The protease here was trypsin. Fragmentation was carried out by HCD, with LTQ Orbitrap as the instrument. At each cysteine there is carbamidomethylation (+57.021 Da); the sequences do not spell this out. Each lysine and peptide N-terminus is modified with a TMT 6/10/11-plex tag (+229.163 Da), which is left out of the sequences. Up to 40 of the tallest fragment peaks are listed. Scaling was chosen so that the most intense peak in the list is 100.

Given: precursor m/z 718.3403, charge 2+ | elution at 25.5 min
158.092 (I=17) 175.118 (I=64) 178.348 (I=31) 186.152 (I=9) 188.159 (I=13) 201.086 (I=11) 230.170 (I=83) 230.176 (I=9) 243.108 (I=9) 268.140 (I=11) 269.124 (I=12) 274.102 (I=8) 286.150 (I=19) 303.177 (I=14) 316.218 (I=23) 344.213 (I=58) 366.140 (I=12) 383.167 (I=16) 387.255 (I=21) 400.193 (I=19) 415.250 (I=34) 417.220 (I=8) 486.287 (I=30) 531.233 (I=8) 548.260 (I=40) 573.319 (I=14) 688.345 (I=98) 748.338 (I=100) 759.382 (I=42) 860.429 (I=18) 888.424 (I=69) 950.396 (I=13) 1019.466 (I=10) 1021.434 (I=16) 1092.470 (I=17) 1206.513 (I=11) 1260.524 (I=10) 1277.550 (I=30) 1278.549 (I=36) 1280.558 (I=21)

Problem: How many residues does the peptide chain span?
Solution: Its length is 11 residues.

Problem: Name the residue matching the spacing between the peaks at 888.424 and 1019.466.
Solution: Observed difference: 131.042. Matching residue: methionine (M). Residue mass: 131.040.

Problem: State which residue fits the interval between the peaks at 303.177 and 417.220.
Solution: The separation is 114.043, consistent with asparagine (N) at residue mass 114.043.

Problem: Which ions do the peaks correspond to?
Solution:
175.118 y1 +R
303.177 y2 +Q
417.220 y3 +N
548.260 y4 +M
748.338 y6 +AE
950.396 y8 +SD
1021.434 y9 +A
1092.470 y10 +A
344.213 b1 +N
415.250 b2 +A
486.287 b3 +A
573.319 b4 +S
688.345 b5 +D
759.382 b6 +A
888.424 b7 +E
1019.466 b8 +M
158.092 y1-NH3
286.150 y2-NH3
400.193 y3-NH3
531.233 y4-NH3
316.218 a1
387.255 a2
860.429 a7
201.086 int(AE)
243.108 int(NQ)
274.102 int(ASD)
230.170 intact tag

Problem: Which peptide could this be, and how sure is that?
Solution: NAASDAEMNQR
Assignment confidence: near certain
Other contenders: -

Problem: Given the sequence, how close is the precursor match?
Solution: The theoretical m/z is 718.3435, which gives an error of -4.4 ppm.

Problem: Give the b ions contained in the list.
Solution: b1, b2, b3, b4, b5, b6, b7 and b8.

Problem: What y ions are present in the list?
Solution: y1, y2, y3, y4, y6, y8, y9 and y10.